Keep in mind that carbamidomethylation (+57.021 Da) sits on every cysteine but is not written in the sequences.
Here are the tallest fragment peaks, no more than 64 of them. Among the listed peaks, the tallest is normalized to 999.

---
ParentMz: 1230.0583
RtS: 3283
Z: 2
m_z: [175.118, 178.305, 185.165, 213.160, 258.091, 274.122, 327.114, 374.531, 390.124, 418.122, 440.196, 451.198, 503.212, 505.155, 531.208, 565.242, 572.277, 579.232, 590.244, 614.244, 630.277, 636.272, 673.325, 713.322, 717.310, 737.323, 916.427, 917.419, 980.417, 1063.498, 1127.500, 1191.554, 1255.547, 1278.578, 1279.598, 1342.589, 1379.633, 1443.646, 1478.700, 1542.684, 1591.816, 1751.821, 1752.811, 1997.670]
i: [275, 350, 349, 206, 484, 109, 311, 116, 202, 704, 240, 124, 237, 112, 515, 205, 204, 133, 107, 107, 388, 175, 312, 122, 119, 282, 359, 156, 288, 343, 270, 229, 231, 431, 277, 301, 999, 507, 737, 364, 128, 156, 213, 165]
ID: LVSSPCCIVTSQFGWTANM(ox)ER
Conf.: confident, 99%
Mods: oxidation on M19; Bonds covered: 12 of 20
Peaks accounted for: 175.118: y1; 185.165: a2; 213.160: b2; 418.122: int. PCC; 451.198: y3; 505.155: int. SPCC; 531.208: int. PCCI; 565.242: y4; 572.277: y5-CH4SO; 630.277: int. PCCIV; 636.272: y5; 673.325: y6-CH4SO; 713.322: y12-H2O²⁺; 737.323: y6; 916.427: y8-CH4SO; 917.419: b8; 980.417: y8; 1063.498: y9-CH4SO; 1127.500: y9; 1191.554: y10-CH4SO; 1255.547: y10; 1278.578: y11-CH4SO; 1342.589: y11; 1379.633: y12-CH4SO; 1443.646: y12; 1478.700: y13-CH4SO; 1542.684: y13; 1751.821: y15-CH4SO; 1752.811: y15-CH4SO+i

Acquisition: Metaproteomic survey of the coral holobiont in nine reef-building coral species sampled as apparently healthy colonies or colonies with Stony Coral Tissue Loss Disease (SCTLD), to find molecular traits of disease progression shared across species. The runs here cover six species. Experimental condition: organism: Meandrina meandrites; material: coral nubbin (tissue with skeleton). Cleaved with trypsin. Instrument: Orbitrap Fusion Lumos.